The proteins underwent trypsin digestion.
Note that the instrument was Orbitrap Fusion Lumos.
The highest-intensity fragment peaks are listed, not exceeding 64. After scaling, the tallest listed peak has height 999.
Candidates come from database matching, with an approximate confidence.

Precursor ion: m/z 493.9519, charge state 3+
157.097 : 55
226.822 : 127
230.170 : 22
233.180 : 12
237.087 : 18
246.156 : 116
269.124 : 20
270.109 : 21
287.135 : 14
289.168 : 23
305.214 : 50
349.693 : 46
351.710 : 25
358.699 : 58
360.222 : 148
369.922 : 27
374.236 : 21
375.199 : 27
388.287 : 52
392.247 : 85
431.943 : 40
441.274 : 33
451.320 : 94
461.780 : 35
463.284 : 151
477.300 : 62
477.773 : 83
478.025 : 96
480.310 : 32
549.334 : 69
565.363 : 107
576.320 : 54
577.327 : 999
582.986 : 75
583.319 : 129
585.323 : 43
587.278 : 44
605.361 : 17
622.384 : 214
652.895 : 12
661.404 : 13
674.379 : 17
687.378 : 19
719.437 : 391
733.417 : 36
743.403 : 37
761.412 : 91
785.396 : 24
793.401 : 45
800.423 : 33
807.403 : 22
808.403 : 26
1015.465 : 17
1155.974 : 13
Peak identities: 577.327 b3, 719.437 y4, 622.384 y3, 463.284 b2, 360.222 y4++, 565.363 y2, 451.320 y1, 761.412 b5, 392.247 b1, 549.334 a3, 305.214 whole tag, 743.403 b5-H2O, 733.417 a5, 351.710 y4-NH3++, 269.124 int PGN, 674.379 b4, 605.361 y3-NH3
ID: (tmtpro)-SANPSPGNK(tmtpro), 99%
Chemical formula: C51[13C]14H108N14[15N]4O20
Monoisotopic mass: 1478.8338 Da
Precursor error: +0.0 ppm
Backbone bonds with an ion: 8 of 8
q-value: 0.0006
Neutral mass: 1478.834 Da
Stretches of unproven order: none